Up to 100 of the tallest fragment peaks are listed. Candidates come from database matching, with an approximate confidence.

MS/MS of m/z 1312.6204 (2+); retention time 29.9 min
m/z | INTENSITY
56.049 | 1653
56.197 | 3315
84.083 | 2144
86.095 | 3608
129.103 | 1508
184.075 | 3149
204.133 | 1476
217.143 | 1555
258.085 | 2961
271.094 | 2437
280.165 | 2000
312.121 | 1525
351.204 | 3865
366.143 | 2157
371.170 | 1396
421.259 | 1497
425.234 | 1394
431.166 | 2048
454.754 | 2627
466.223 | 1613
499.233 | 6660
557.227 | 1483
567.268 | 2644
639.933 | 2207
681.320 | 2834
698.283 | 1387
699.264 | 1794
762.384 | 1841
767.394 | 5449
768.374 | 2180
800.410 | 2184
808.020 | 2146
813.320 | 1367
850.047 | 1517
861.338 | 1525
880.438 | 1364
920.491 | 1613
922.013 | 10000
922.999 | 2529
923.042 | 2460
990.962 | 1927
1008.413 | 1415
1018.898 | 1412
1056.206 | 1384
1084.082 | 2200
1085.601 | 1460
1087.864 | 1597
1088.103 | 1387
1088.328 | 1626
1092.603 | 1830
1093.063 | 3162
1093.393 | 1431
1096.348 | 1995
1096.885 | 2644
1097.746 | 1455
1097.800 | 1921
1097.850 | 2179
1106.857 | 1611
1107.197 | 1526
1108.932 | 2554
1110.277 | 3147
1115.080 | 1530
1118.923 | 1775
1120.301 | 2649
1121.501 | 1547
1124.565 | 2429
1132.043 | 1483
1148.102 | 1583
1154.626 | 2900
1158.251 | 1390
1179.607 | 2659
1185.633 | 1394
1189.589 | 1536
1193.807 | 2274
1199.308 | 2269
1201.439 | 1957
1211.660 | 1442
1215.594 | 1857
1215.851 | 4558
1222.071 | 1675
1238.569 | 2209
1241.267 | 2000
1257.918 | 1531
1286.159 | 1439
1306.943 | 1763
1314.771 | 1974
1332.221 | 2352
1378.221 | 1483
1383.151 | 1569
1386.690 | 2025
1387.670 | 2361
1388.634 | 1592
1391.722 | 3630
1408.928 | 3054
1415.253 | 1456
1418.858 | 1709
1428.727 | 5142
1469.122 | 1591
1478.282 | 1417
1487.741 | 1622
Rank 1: [Gln->pyro-Glu]-QAEEPC[Carbamidomethyl]LQSLVSQYLQTVTDFGK, probability 0.90
Modifications: cyclisation to pyroglutamate on the N-terminus and carbamidomethylation on C6 | Elemental formula: C115H178N28O40S | Theoretical neutral mass: 2623.2476 Da | Explained intensity: 13% | Cleavages seen: 7 of 22 | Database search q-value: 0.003 | Measured neutral mass: 2623.226 Da | Stretches of unproven order: Q1-E3, E4-V11, S12-Q16, T17-V18, G22-K23
Ion assignments: {"y7": 767.39, "y3": 351.20, "imm L/I": 86.10, "y5": 567.27, "b11": 1238.57, "y12": 1386.69, "y4": 466.22, "b10-H2O": 1121.50, "b3": 312.12, "y1-H2O": 129.10, "y2": 204.13, "b9-H2O": 1008.41}

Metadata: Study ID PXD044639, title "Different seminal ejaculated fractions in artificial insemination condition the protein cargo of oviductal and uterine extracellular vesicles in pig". The sample comes from Sus scrofa domesticus. Sows were inseminated with one of three cumulative boar ejaculate fractions (F1 sperm-rich fraction; F2 F1 plus intermediate fraction; F3 F2 plus post-sperm-rich fraction) or left non-inseminated as controls, with five sows per group. Six days later, extracellular vesicles were isolated from oviductal and uterine flushings and their protein cargo was profiled. These runs appear to be oviductal samples, with the four groups coded A–D. Recorded for this sample: strain: Large White x Landrace crossbred sows; time: day 6 after onset of estrus or insemination; method: Agilent 6550 Q-TOF, reversed-phase C18, positive ESI, auto MS/MS. Enzymatic digestion was performed using trypsin. How were the ions fragmented? By CID.